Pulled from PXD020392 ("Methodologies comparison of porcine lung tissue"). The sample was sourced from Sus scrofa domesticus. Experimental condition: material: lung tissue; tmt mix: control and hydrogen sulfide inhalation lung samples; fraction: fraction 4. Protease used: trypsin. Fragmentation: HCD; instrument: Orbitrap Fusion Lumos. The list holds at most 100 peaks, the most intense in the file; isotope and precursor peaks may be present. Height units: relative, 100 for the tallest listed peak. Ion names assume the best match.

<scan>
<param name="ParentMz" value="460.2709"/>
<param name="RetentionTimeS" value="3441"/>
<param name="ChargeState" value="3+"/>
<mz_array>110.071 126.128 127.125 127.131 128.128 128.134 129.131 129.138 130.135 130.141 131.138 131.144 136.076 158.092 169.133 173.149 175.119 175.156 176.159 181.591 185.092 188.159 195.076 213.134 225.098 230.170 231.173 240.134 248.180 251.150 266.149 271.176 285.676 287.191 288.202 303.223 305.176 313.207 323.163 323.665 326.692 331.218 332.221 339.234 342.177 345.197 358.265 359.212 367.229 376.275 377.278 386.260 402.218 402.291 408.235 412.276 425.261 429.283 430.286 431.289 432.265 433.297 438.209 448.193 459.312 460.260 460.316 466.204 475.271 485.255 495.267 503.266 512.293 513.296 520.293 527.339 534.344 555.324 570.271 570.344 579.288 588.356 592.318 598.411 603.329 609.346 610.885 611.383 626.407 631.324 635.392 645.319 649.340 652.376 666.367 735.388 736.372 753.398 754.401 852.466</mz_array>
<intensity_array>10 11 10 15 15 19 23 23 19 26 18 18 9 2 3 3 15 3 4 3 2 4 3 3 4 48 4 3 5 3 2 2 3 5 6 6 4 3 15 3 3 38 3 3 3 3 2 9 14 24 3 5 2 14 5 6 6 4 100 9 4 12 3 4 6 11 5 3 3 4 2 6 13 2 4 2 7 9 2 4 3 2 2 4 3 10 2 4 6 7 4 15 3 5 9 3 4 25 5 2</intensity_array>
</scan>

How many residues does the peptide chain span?
11 amino acid residues.

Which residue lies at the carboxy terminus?
Arginine, R.

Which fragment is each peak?
110.07 -> Imm-H | 126.13 -> reporter | 127.13 -> reporter | 127.13 -> reporter | 128.13 -> reporter | 128.13 -> reporter | 129.13 -> reporter | 129.14 -> reporter | 130.14 -> reporter | 130.14 -> reporter | 131.14 -> reporter | 131.14 -> reporter | 158.09 -> y1-NH3 | 175.12 -> y1 | 185.09 -> int. PS | 213.13 -> y3(2+) | 225.10 -> int. SH | 230.17 -> tag ion | 231.17 -> tag ion+i | 251.15 -> int. HL | 271.18 -> y2-NH3 | 288.20 -> y2 | 303.22 -> a1 | 305.18 -> y5(2+) | 331.22 -> b1 | 332.22 -> b1+i | 402.29 -> a2 | 408.24 -> y3-NH3 | 412.28 -> b2-H2O | 425.26 -> y3 | 430.29 -> b2 | 431.29 -> b2+i | 495.27 -> y4-NH3 | 512.29 -> y4 | 513.30 -> y4+i | 527.34 -> b3 | 592.32 -> y5-NH3 | 598.41 -> a4 | 609.35 -> y5 | 626.41 -> b4 | 649.34 -> y6-NH3 | 666.37 -> y6 | 735.39 -> y7-H2O | 736.37 -> y7-NH3 | 753.40 -> y7 | 754.40 -> y7+i | 852.47 -> y8

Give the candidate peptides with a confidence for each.
  (+229.16)-TVPVSGPSHLR | almost certain